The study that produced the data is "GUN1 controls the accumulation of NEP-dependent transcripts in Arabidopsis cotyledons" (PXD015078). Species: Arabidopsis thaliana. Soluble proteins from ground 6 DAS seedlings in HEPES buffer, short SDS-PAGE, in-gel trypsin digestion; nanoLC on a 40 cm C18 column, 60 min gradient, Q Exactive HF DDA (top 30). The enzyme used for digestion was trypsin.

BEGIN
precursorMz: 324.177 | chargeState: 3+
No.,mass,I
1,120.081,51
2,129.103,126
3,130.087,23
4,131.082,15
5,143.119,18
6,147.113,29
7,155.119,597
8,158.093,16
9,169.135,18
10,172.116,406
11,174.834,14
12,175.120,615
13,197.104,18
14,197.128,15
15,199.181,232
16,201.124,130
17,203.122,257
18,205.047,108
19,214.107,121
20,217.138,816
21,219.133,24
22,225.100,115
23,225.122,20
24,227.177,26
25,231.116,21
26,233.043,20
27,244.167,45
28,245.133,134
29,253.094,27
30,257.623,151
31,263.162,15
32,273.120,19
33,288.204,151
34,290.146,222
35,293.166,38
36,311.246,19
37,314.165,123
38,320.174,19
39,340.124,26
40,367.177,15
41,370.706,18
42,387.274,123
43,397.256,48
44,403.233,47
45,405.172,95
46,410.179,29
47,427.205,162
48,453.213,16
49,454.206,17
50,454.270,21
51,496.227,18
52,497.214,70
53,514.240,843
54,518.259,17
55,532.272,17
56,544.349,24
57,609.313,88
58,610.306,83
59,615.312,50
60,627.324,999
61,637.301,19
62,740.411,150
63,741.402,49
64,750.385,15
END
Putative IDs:
#1 VMILSHDR | firm, 99%
Mods: none
Molecular formula: C41H71N13O12S
Explained intensity: 70%
Bond coverage: 6 of 7
Measured neutral mass: 969.509 Da
Explained peaks: 158.093: y(1)-NH3 | 175.120: y(1) | 197.104: internal-SH-CO | 199.181: internal-IL-CO | 201.124: internal-LS | 203.122: a(2) | 214.107: y(3)++ | 217.138: internal-MI-CO | 225.100: internal-SH | 227.177: internal-IL | 231.116: b(2) | 245.133: internal-MI | 253.094: internal-HD | 257.623: y(4)++ | 273.120: y(2)-NH3 | 290.146: y(2) | 314.165: y(5)++ | 340.124: internal-SHD | 370.706: y(6)++ | 410.179: y(3)-NH3 | 427.205: y(3) | 453.213: internal-LSHD | 496.227: y(4)-H2O | 497.214: y(4)-NH3 | 514.240: y(4) | 609.313: y(5)-H2O | 610.306: y(5)-NH3 | 627.324: y(5) | 740.411: y(6)